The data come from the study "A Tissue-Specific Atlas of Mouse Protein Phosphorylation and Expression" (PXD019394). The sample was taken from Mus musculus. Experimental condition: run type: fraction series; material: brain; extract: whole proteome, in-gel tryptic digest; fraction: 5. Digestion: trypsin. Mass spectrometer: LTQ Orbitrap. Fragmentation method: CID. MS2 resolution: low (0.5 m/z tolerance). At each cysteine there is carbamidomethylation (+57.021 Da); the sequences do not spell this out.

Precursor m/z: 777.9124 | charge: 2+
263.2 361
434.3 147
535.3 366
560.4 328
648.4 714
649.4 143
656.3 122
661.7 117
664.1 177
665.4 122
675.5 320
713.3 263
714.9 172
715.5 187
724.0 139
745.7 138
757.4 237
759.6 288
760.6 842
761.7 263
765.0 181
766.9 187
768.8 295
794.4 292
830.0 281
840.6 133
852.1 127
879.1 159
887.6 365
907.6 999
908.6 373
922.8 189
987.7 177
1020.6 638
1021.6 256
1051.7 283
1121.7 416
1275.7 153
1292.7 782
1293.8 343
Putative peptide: HLDLSDLILTGNPF
Reliability: probable, 90%
PTMs: none
Elemental formula: C71H111N17O22
Theoretical neutral mass: 1553.8090 Da
Matched intensity: 52%
Cleavages seen: 5 of 13
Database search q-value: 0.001
Protein match: BDNF/NT-3 growth factors receptor (Ntrk2, P15209)
Neutral mass: 1553.810 Da
Order not fixed by the main ion series: H1-L7, G11-N12, P13-F14
Labelled peaks:
y2	263.2
y4	434.3
y5	535.3
y6	648.4
y6 13C	649.4
p-H2O++	768.8
b7	794.4
b8	907.6
b8 13C	908.6
b9	1020.6
b9 13C	1021.6
b10	1121.7
b12-NH3	1275.7
b12	1292.7
b12 13C	1293.8